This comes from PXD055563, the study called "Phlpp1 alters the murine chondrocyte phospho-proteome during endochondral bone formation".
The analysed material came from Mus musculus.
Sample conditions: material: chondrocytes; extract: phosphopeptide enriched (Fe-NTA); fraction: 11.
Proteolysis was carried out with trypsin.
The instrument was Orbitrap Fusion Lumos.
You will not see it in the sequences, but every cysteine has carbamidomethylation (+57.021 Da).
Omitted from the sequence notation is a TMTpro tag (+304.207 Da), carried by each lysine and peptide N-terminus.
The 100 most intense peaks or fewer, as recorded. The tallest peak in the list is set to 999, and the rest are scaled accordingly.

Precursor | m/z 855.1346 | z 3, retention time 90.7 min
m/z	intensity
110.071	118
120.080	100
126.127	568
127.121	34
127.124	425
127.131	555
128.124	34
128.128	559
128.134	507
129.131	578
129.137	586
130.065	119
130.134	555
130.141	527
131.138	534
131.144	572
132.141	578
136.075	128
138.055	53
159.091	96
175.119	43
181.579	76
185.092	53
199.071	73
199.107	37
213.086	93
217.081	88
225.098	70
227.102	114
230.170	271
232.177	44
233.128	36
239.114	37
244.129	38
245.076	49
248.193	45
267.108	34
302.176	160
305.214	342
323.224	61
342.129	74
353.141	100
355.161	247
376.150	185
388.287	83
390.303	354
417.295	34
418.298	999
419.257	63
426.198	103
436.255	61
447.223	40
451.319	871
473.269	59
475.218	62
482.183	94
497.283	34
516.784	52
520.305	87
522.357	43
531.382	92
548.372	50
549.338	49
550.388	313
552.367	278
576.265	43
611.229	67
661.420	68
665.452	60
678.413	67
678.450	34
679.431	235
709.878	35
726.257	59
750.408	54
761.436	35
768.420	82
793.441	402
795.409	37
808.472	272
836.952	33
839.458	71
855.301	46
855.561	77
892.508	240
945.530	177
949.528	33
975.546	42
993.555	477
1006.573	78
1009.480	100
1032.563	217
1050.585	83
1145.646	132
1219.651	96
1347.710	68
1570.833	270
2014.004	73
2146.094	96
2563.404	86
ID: LPYDVTPEQALSHEEVK (99%)
Calculated monoisotopic mass: 2562.3827 Da | Matched intensity: 79% | Cleavages seen: 14 of 16 | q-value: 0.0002 | From protein: Ras GTPase-activating-like protein IQGAP1 (Iqgap1, Q9JKF1) | Protein positions: 1112-1128 | Organism: Mus musculus | Precursor neutral mass: 2562.382 Da | Stretches of unproven order: P2-Y3, P7-E8
Annotation:
418.298: b1
451.319: y1
129.137: reporter ion
129.131: reporter ion
132.141: reporter ion
131.144: reporter ion
126.127: reporter ion
128.128: reporter ion
127.131: reporter ion
130.134: reporter ion
131.138: reporter ion
130.141: reporter ion
128.134: reporter ion
993.555: b6
127.124: reporter ion
793.441: b4
390.303: a1
305.214: tag ion
550.388: y2
808.472: y4
1570.833: y11
355.161: int(PEQ)
892.508: b5
679.431: y3
1032.563: y6
376.150: int(PYD)
945.530: y5
1145.646: y7
136.075: Imm-Y
110.071: Imm-H
227.102: int(PE)
426.198: int(PEQA)
2146.094: y16
1219.651: b8
2014.004: b15
225.098: int(SH)
1347.710: b9
661.420: y3-H2O
678.413: b3
475.218: int(PYDV)
473.269: y5^2
516.784: y6^2
576.265: int(PYDVT)
975.546: b6-H2O
199.107: int(TP)
239.114: int(HE-CO)
267.108: int(HE)
127.121: reporter ion
128.124: reporter ion